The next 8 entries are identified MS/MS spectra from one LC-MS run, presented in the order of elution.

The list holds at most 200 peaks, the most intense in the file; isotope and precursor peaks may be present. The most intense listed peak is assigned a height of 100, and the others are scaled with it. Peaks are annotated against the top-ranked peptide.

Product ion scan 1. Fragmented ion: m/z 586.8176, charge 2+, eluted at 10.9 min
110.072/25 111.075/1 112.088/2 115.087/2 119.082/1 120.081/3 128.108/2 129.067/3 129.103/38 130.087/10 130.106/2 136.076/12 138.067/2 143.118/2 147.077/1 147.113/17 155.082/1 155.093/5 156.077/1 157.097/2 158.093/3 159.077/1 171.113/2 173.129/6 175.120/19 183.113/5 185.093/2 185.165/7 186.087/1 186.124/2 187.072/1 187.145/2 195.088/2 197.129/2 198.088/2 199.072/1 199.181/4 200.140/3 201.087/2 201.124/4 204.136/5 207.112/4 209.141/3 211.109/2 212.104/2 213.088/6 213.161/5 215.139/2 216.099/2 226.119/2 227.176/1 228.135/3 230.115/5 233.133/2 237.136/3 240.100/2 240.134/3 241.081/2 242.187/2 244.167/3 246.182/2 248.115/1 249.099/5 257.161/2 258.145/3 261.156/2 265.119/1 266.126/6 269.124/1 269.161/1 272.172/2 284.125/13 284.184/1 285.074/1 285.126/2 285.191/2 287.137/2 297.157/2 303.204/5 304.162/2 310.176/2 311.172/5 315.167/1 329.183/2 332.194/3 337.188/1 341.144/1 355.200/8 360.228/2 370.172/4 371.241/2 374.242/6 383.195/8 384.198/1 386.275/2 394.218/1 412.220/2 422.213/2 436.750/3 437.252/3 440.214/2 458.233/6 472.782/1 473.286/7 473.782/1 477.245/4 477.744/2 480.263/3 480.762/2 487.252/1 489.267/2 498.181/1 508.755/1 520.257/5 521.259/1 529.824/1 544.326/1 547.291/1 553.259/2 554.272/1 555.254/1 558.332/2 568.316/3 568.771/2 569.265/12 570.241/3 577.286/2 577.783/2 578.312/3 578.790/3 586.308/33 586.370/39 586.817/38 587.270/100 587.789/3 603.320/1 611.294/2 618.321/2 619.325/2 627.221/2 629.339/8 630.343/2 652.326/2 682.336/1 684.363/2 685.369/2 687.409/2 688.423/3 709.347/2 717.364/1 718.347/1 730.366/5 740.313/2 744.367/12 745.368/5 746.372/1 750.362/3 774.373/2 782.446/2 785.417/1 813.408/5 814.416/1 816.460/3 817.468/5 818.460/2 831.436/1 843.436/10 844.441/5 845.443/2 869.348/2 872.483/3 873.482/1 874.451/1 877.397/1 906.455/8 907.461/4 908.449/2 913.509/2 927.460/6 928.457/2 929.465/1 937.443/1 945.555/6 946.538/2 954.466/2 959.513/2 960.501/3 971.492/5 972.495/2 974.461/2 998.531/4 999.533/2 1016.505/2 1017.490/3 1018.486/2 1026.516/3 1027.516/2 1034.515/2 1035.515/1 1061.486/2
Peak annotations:
- 112.088: Imm-R-NH3
- 129.103: y1-H2O
- 130.087: y1-NH3
- 130.106: y1-H2O iso1
- 147.113: y1
- 246.182: y2
- 269.161: b5-H2O(2+)
- 303.204: y3
- 360.228: y4
- 422.213: y8-NH3(2+)
- 480.263: y9(2+)
- 480.762: y9(2+) iso1
- 489.267: y5
- 578.312: parent-NH3(2+)
- 586.817: parent(2+)
- 618.321: y6
- 684.363: b6
- 685.369: b6 iso1
- 785.417: a7
- 813.408: b7
- 814.416: b7 iso1
- 927.460: b9
- 928.457: b9 iso1
- 929.465: b9 iso2
- 959.513: y9
- 998.531: y10-H2O
- 999.533: y10-H2O iso1
- 1026.516: b10
- 1027.516: b10 iso1
Top hit: RGVEIEEGGVK (90%)

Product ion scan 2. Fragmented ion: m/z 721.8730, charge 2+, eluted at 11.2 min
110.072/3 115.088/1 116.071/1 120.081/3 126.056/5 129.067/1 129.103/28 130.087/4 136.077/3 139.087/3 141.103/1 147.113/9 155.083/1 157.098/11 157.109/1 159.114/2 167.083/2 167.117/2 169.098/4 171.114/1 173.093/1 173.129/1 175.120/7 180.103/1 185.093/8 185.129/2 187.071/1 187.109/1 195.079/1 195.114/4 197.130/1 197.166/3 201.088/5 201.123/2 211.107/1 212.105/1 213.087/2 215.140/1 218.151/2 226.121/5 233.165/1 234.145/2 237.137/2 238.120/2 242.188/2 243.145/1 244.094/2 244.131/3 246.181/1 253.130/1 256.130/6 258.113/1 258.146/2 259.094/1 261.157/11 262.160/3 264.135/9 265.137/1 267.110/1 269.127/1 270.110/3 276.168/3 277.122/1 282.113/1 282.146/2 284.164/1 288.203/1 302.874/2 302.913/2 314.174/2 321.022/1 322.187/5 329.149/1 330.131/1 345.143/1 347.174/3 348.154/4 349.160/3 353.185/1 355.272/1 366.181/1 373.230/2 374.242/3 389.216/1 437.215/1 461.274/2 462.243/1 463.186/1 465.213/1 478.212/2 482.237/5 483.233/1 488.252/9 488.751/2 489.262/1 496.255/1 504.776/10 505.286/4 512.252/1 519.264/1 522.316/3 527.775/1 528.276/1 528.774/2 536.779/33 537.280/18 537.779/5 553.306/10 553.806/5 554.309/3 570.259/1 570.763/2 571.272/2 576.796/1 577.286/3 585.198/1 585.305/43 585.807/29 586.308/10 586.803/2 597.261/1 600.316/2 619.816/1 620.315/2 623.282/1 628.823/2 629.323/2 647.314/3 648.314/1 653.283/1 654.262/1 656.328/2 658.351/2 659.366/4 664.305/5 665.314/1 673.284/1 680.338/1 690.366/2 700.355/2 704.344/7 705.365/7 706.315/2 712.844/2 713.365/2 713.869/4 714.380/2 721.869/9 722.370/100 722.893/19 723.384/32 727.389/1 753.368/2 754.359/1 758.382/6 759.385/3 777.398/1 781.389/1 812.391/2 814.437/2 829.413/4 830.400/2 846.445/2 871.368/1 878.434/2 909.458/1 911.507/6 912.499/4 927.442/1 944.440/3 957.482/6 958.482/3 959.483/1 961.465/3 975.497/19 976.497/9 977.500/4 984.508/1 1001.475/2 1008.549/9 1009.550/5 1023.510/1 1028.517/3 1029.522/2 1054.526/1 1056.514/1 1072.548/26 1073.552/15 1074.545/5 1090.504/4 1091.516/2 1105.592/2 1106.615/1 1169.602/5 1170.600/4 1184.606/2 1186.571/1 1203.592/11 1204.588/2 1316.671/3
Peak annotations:
- 129.103: y1-H2O
- 130.087: y1-NH3
- 147.113: y1
- 159.114: a2
- 169.098: b2-H2O
- 187.109: b2
- 243.145: y2-H2O
- 244.131: y2-NH3
- 256.130: b3-H2O
- 261.157: y2
- 262.160: y2 iso1
- 264.135: internal SPP-H2O
- 265.137: internal SPP-H2O iso1
- 282.146: internal SPP
- 353.185: b4-H2O
- 389.216: y3
- 488.252: y8(2+)
- 488.751: y8(2+) iso1
- 504.776: y9-CH4SO(2+)
- 527.775: y9-H2O(2+)
- 528.276: y9-H2O(2+) iso1
- 528.774: y9-H2O(2+) iso2
- 536.779: y9(2+)
- 537.280: y9(2+) iso1
- 537.779: y9(2+) iso2
- 553.306: y10-CH4SO(2+)
- 553.806: y10-CH4SO(2+) iso1
- 554.309: y10-CH4SO(2+) iso2
- 576.796: y10-NH3(2+)
- 585.305: y10(2+)
- 585.807: y10(2+) iso1
- 586.308: y10(2+) iso2
- 600.316: y5-CH4SO
- 619.816: y11-H2O(2+)
- 620.315: y11-H2O(2+) iso1
- 628.823: y11(2+)
- 629.323: y11(2+) iso1
- 664.305: y5
- 665.314: y5 iso1
- 713.365: parent-NH3(2+)
- 721.869: parent(2+)
- 777.398: y6
- 957.482: y8-H2O
- 958.482: y8-H2O iso1
- 959.483: y8-H2O iso2
- 975.497: y8
- 976.497: y8 iso1
- 977.500: y8 iso2
- 1008.549: y9-CH4SO
- 1009.550: y9-CH4SO iso1
- 1054.526: b10
- 1072.548: y9
- 1073.552: y9 iso1
- 1074.545: y9 iso2
- 1169.602: y10
- 1170.600: y10 iso1
Top hit: VSSPPPTIM(+15.99)QQNK (99%)

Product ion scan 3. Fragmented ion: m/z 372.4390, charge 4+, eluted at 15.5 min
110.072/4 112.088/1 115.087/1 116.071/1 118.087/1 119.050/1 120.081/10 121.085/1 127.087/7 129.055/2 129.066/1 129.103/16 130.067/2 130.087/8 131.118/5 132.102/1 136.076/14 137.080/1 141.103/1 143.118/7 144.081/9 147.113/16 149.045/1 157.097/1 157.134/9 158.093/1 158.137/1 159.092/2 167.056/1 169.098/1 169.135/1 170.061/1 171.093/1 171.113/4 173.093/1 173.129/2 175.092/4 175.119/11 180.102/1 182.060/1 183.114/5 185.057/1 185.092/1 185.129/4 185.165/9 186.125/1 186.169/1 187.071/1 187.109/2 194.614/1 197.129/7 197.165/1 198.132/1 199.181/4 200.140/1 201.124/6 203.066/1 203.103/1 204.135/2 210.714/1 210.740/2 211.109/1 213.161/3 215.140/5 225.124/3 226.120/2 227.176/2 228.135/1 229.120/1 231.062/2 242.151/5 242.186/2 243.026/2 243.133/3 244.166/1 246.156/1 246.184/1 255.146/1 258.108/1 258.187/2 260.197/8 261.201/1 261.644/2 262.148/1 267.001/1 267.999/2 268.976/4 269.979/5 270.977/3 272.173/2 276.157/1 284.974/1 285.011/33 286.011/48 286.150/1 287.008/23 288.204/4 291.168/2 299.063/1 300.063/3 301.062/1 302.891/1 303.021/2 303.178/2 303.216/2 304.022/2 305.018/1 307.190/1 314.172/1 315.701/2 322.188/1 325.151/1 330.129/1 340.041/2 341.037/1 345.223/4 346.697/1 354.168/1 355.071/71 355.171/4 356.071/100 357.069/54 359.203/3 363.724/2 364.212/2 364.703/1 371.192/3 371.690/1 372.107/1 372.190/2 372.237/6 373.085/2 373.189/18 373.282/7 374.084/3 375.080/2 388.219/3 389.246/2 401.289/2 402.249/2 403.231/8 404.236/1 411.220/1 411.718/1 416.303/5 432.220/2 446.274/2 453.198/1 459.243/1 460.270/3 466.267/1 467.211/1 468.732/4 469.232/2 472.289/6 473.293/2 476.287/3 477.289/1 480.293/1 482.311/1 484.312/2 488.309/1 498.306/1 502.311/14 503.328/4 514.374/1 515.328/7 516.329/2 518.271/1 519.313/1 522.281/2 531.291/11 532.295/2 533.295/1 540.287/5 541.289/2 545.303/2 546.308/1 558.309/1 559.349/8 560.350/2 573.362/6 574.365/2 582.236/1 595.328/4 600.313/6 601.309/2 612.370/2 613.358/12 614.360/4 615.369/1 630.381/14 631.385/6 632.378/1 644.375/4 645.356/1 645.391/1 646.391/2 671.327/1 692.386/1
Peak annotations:
- 110.072: Imm-H
- 112.088: Imm-R-NH3
- 129.103: y1-H2O
- 130.087: y1-NH3
- 136.076: Imm-Y
- 137.080: Imm-Y iso1
- 147.113: y1
- 186.125: y2-H2O
- 187.109: y2-NH3
- 194.614: y4(2+)
- 204.135: y2
- 261.644: b4(2+)
- 262.148: b4(2+) iso1
- 276.157: b2-H2O
- 291.168: y3
- 346.697: b6(2+)
- 388.219: y4
- 389.246: b3-H2O
- 411.220: b7(2+)
- 411.718: b7(2+) iso1
- 468.732: b8(2+)
- 469.232: b8(2+) iso1
- 522.281: b4
- 692.386: b6
Top hit: HRLDLGEDYPSGK (90%)

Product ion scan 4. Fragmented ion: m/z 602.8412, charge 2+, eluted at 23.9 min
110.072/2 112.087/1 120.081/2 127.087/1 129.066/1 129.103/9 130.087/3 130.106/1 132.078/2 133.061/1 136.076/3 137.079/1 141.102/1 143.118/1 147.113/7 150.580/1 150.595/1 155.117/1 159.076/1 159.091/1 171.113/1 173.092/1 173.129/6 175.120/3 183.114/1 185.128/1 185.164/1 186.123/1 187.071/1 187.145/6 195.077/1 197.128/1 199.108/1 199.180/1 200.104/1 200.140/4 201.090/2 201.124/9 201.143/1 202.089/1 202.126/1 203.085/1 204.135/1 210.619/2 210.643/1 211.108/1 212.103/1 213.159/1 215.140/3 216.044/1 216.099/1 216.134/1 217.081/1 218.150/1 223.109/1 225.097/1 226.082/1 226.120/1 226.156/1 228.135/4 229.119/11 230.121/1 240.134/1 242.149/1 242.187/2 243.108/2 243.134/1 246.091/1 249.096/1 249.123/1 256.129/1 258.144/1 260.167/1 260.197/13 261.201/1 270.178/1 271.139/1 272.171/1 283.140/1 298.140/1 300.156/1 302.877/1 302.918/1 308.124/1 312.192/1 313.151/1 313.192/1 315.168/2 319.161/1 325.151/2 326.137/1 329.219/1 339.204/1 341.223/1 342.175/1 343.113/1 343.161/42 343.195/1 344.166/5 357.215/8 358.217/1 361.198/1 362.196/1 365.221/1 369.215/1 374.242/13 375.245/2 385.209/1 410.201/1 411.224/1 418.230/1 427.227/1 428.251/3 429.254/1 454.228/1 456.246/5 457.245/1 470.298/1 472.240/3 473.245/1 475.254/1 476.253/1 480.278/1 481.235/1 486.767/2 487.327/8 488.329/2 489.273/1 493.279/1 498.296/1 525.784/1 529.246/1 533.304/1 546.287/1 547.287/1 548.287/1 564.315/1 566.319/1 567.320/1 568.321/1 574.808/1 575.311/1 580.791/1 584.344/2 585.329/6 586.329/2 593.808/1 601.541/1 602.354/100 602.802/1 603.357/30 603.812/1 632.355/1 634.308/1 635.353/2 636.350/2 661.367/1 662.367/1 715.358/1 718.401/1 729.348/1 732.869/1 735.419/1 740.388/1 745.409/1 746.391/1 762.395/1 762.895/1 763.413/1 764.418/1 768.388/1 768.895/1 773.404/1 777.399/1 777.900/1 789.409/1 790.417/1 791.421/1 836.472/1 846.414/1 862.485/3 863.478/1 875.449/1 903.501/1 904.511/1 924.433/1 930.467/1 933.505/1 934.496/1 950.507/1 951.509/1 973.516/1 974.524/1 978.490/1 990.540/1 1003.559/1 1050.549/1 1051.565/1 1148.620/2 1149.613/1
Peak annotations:
- 120.081: Imm-F
- 129.103: y1-H2O
- 130.087: y1-NH3
- 130.106: y1-H2O iso1
- 147.113: y1
- 187.145: a2
- 197.128: b2-H2O
- 200.140: y2-H2O
- 201.124: y2-NH3
- 201.143: y2-H2O iso1
- 202.126: y2-NH3 iso1
- 215.140: b2
- 218.150: y2
- 343.195: b3
- 365.221: y3
- 476.253: y4-NH3
- 493.279: y4
- 547.287: y5-NH3
- 564.315: y5
- 635.353: y6
- 746.391: y7-NH3
- 763.413: y7
- 764.418: y7 iso1
- 862.485: y8
- 973.516: y9-NH3
- 974.524: y9-NH3 iso1
- 990.540: y9
Top hit: TLQVQAAQFAK (99%)

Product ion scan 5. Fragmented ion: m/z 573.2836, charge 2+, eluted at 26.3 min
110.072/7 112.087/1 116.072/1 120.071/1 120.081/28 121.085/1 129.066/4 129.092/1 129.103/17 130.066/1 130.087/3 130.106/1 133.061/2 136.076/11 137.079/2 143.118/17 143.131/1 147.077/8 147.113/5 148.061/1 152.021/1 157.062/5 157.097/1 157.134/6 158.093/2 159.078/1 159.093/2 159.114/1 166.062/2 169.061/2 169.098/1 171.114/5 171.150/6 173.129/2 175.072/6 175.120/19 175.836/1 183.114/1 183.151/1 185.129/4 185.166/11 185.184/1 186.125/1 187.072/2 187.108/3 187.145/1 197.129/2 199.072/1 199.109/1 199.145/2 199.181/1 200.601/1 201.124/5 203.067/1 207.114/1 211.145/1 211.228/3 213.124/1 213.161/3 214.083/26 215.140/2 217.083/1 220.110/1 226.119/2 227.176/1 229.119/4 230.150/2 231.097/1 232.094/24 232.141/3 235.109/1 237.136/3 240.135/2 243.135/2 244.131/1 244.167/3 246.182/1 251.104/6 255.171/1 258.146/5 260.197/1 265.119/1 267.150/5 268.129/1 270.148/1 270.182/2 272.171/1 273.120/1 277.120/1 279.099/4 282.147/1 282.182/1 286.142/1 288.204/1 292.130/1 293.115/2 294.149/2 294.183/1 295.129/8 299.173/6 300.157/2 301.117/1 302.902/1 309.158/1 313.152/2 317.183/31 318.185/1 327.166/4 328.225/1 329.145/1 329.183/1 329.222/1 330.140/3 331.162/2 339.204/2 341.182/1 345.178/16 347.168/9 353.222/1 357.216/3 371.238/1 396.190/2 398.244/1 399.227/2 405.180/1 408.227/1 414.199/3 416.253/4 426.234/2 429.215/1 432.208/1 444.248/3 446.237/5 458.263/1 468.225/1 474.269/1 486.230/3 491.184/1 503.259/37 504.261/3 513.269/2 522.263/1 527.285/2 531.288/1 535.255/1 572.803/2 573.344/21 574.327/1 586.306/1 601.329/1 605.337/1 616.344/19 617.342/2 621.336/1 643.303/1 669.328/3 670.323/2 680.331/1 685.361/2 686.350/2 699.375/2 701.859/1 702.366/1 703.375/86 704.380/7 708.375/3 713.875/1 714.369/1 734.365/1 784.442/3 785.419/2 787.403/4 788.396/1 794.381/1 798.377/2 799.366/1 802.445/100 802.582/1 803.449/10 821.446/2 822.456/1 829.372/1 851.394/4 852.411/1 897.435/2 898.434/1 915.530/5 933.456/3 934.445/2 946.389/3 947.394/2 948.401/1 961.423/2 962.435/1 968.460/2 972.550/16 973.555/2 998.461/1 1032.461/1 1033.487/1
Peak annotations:
- 120.081: Imm-F
- 121.085: Imm-F iso1
- 129.103: y1-H2O
- 130.087: y1-NH3
- 130.106: y1-H2O iso1
- 136.076: Imm-Y
- 137.079: Imm-Y iso1
- 147.113: y1
- 157.134: a2
- 185.129: b2
- 230.150: y2-CH4SO
- 277.120: y2-NH3
- 294.149: y2
- 405.180: y3-H2O
- 458.263: y4-CH4SO
- 522.263: y4
- 669.328: y5
- 798.377: y6
- 852.411: b7
- 897.435: y7-CH4SO
- 898.434: y7-CH4SO iso1
Top hit: IAYEFVEM(+15.99)K (90%)
Likely interfering peptide: SSGIVSLGVGDR (2+, m/z 573.81): b2 175.072, y1 175.120, b3 232.094, b4 345.178, y3 347.168, b5 444.248, y4 446.237, y5 503.259, y6 616.344, y7 703.375, y8 802.445, y9 915.530, y10 972.550

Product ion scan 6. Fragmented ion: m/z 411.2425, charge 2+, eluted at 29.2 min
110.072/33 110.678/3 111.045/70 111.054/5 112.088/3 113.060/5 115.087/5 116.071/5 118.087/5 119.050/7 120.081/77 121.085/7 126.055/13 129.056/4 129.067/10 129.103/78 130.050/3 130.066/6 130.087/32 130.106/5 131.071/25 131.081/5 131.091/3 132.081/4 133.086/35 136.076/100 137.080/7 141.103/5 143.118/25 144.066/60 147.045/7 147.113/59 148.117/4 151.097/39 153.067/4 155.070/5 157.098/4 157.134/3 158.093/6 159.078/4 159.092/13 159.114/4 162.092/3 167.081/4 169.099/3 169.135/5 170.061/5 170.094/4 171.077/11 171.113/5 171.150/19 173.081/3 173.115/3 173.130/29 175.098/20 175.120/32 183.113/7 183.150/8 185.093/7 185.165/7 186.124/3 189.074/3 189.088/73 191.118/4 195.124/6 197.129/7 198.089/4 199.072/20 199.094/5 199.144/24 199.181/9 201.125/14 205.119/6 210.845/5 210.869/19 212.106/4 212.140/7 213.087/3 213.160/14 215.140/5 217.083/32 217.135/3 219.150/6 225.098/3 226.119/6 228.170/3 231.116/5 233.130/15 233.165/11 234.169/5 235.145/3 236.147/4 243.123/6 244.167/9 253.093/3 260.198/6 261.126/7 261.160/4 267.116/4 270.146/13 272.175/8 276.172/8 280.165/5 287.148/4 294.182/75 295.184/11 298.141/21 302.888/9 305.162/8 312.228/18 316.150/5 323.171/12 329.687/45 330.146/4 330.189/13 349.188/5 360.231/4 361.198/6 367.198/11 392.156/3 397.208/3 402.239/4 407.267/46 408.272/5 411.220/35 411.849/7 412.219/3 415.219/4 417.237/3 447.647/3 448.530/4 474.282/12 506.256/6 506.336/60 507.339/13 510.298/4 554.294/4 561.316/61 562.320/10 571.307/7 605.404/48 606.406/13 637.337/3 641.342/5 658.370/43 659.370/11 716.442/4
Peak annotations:
- 120.081: Imm-F
- 121.085: Imm-F iso1
- 129.103: y1-H2O
- 130.087: y1-NH3
- 147.113: y1
- 148.117: y1 iso1
- 189.088: a2
- 199.072: b2-H2O
- 217.083: b2
- 276.172: y2-H2O
- 294.182: y2
- 295.184: y2 iso1
- 298.141: b3-H2O
- 312.228: internal VVL
- 316.150: b3
- 360.231: internal VLF
- 397.208: b4-H2O
- 402.239: parent-H2O(2+)
- 407.267: y3
- 408.272: y3 iso1
- 415.219: b4
- 506.336: y4
- 507.339: y4 iso1
- 510.298: b5-H2O
- 605.404: y5
- 606.406: y5 iso1
Top hit: DTVVLFK (95%)

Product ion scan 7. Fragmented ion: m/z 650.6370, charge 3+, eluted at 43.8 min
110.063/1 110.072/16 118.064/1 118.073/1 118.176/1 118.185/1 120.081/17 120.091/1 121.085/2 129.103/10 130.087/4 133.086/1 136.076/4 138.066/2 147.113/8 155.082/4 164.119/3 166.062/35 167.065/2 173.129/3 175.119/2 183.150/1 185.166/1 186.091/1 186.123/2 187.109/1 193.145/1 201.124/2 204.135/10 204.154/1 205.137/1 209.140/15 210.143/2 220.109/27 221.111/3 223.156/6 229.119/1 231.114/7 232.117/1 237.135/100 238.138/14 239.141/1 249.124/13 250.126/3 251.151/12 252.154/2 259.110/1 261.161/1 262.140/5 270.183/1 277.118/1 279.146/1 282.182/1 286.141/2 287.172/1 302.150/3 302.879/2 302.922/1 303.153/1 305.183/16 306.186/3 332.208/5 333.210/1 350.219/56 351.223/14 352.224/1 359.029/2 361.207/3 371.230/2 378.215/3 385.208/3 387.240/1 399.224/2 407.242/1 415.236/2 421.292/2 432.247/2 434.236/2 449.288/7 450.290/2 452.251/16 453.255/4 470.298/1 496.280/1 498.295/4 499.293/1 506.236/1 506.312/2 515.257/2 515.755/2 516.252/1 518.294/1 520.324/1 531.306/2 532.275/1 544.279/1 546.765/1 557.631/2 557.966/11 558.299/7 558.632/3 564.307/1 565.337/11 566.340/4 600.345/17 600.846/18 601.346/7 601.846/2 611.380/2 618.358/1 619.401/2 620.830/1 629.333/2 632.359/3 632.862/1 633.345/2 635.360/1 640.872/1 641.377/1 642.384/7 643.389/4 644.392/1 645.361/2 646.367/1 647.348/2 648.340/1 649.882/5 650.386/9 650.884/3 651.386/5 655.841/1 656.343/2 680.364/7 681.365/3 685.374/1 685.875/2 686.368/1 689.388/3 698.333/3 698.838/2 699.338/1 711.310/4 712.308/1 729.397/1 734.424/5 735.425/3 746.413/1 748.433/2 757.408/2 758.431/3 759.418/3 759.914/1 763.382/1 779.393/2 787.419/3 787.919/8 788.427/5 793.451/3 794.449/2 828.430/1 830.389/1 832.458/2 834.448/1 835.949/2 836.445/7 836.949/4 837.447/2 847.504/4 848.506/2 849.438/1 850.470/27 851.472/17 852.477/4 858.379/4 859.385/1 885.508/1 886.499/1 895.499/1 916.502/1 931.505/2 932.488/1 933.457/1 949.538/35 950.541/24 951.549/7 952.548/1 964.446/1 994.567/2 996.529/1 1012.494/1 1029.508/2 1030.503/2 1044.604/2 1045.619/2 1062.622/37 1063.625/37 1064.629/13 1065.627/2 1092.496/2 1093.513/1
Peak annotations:
- 120.081: Imm-F
- 121.085: Imm-F iso1
- 136.076: Imm-Y
- 175.119: y1
- 531.306: y4
- 546.765: y9(2+)
- 632.359: y5
- 711.310: b5
- 712.308: b5 iso1
- 779.393: y6
- 830.389: a6
- 858.379: b6
- 859.385: b6 iso1
Top hit: YRDFEFPSEM(+15.99)TGIWR (90%)
Likely interfering peptide: VHLVGIDIFTGK (2+, m/z 649.88): y1 147.113, y2 204.135, b2 237.135, y3 305.183, b3 350.219, b4 449.288, y4 452.251, b5 506.312, y5 565.337, y6 680.364, b7 734.424, y7 793.451, b8 847.504, y8 850.470, y9 949.538, y10 1062.622

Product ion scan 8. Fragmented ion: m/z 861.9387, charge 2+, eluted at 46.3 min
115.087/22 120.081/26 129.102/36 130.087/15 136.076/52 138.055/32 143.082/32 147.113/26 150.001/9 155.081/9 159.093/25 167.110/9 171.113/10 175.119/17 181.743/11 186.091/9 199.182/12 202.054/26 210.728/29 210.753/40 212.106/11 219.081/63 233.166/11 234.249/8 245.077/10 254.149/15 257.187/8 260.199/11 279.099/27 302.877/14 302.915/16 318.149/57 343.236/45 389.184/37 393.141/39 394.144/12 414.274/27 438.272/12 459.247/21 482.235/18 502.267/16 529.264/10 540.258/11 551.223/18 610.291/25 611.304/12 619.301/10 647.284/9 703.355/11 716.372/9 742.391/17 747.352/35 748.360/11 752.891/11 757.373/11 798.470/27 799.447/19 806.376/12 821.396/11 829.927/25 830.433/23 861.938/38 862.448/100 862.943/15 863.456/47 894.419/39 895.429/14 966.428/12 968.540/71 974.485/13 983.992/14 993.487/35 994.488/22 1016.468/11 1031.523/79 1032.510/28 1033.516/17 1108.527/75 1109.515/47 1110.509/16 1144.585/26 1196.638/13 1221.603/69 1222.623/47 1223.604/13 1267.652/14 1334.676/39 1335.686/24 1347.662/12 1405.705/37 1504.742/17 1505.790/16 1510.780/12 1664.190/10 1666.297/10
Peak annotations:
- 120.081: Imm-F
- 136.076: Imm-Y
- 155.081: b2-CH4SO
- 175.119: y1
- 219.081: b2
- 254.149: b3-CH4SO
- 318.149: b3
- 389.184: b4
- 438.272: b5-CH4SO
- 482.235: y4
- 502.267: b5
- 610.291: y5
- 611.304: y10(2+)
- 703.355: y12(2+)
- 747.352: y6
- 748.360: y6 iso1
- 752.891: y13(2+)
- 861.938: parent(2+)
- 894.419: y7
- 895.429: y7 iso1
- 993.487: y8
- 994.488: y8 iso1
- 1108.527: y9
- 1221.603: y10
- 1223.604: b11-H2O
- 1334.676: y11
- 1335.686: y11 iso1
- 1405.705: y12
Top hit: AM(+15.99)VALIDVFHQYSGR (99%)

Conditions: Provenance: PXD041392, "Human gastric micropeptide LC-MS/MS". Species: Homo sapiens. The digestion used trypsin. These are HCD spectra acquired on Orbitrap Fusion Lumos.